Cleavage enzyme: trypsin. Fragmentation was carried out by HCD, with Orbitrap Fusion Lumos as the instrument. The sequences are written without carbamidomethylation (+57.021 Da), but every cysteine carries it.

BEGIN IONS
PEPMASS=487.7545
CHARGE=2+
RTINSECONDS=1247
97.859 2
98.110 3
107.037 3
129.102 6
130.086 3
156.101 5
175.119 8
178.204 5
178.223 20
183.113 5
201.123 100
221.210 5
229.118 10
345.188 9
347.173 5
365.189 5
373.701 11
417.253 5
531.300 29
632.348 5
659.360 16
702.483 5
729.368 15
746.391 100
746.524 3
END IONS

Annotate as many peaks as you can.
175.12 [y1], 201.12 [a2], 229.12 [b2], 365.19 [y5-17^2+], 373.70 [y5^2+], 417.25 [y2], 531.30 [y3], 659.36 [y4], 729.37 [y5-17], 746.39 [y5]

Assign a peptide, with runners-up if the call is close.
DISQNK[+114.0429]R
Confidence in the match: almost certain

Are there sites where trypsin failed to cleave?
There are none.

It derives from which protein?
Heat shock 70 kDa protein 1-like (HSPA1L, P34931), residues 254 to 260; number of other genes with the same peptide: 1.